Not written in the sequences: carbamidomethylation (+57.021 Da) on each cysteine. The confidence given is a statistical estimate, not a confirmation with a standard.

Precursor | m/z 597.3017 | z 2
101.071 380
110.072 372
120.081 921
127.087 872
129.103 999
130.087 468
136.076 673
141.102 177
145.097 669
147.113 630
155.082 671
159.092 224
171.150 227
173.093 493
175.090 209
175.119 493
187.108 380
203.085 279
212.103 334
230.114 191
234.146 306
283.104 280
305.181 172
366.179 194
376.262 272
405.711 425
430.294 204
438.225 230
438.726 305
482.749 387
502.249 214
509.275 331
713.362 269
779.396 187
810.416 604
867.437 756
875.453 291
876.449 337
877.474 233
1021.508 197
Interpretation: TAGPGPGFGFASK
Chance of being right: 0.99
Monoisotopic mass: 1192.5877 Da; Precursor mass error: +1.0 ppm; Cleavages seen: 9 of 12; Source protein: Phosphatidylinositol 5-phosphate 4-kinase type-2 gamma (PIP4K2C, Q8TBX8); Location: 15-27; Precursor neutral mass: 1192.589 Da
Marked peaks:
- Imm-F, 120.081
- y1-H2O, 129.103
- y1-NH3, 130.087
- a2, 145.097
- y1, 147.113
- b2-H2O, 155.082
- b2, 173.093
- b3-H2O, 212.103
- b3, 230.114
- y2, 234.146
- y3, 305.181
- b5-H2O, 366.179
- y8 2+, 405.711
- y10 2+, 482.749
- y11-H2O 2+, 502.249
- y5, 509.275
- y7, 713.362
- y8, 810.416
- y9, 867.437
- y11, 1021.508

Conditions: The biological source of the sample is Homo sapiens. Experimental condition: material: liver tissue; method: LC-MS/MS, Q Exactive HF. Ions fragmented via HCD.